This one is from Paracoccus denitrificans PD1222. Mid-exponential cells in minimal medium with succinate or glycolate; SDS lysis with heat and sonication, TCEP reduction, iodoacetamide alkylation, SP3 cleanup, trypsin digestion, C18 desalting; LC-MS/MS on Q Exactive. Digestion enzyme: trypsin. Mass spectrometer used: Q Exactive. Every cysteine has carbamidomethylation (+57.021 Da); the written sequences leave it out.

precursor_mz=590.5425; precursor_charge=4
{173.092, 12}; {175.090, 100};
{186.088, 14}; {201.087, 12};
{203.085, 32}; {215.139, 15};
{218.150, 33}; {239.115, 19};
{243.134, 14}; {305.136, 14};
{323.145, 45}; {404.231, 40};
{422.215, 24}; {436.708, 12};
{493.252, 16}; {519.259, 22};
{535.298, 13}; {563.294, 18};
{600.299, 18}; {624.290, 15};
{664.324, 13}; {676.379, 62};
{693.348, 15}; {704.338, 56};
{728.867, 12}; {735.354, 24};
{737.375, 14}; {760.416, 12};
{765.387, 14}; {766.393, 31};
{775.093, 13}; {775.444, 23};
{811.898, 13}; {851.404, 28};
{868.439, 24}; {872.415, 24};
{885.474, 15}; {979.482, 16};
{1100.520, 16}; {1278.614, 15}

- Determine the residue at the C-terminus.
  Lysine (K)

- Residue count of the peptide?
  Number of residues: 21.

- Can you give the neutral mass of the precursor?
  Computed: 2358.141 Da. Method: (m/z − 1.00728) × 4.

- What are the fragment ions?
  {"a2": 175.090, "y6": 704.338, "ANH internal": 323.145, "y3": 404.231, "y2": 218.150, "b2": 203.085, "y7": 851.404, "y15^2": 868.439, "ANHV internal": 422.215, "y4": 519.259, "b6": 624.290, "LT internal": 215.139, "y11": 1278.614, "AN internal": 186.088, "b7": 737.375, "LE internal": 243.134, "y14^2": 811.898}

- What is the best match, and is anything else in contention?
  AMANHVLTDKGLEQFNADWAK - 99%
Another precursor seems to contribute: THPLGGLVQASVVDIHAEATSEK (4+), giving b2 239.115, b6 563.294, b7 676.379, y7 735.354, b8 775.444, y8 872.415, y10 1100.520